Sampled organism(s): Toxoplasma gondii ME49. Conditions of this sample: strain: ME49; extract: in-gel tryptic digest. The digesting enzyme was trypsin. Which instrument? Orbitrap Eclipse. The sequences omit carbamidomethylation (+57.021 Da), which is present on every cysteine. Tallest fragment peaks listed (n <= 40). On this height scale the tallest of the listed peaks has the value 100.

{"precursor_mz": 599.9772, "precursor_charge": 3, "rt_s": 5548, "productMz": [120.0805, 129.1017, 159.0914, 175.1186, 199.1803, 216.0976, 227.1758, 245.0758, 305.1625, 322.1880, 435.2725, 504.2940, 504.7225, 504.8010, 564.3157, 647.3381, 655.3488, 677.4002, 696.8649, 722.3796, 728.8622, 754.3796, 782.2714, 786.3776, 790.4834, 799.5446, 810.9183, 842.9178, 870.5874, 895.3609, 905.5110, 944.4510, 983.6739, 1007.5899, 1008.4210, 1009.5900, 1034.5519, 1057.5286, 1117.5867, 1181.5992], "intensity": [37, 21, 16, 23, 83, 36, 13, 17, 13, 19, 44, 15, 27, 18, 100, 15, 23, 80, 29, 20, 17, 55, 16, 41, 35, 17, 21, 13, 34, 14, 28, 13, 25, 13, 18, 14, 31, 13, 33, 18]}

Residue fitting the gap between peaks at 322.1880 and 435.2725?
gap=113.0845; residue=leucine or isoleucine (L/I); residue mass=113.0841

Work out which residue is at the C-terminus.
R (arginine).

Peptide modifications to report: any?
Yep: oxidation on M4 and oxidation on M6.

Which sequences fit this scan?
{"LLDM(+15.99)KM(+15.99)EDLLELFR": "firm"}

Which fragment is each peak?
120.0805 is F immonium, 175.1186 is y1+, 199.1803 is a2+, 227.1758 is b2+, 245.0758 is int(ED), 305.1625 is y2-NH3+, 322.1880 is y2+, 435.2725 is y3+, 504.7225 is b8++, 564.3157 is y4+, 655.3488 is y10++, 677.4002 is y5+, 696.8649 is y11-CH4SO++, 728.8622 is y11++, 754.3796 is y12-CH4SO++, 786.3776 is y12++, 790.4834 is y6+, 810.9183 is y13-CH4SO++, 842.9178 is y13++, 905.5110 is y7+, 1034.5519 is y8+, 1057.5286 is b9-CH4SO+, 1117.5867 is y9-CH4SO+, 1181.5992 is y9+

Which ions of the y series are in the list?
y1, y2, y3, y4, y5, y6, y7, y8, y9, y10, y11, y12 and y13.

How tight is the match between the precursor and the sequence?
m/z calculated: 599.9757. Resulting error: +2.5 ppm.

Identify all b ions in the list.
b2 and b8.

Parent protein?
Ribosomal protein RPS15 (TGRH88_024580, A0A7J6K8A0), residues 30 to 43.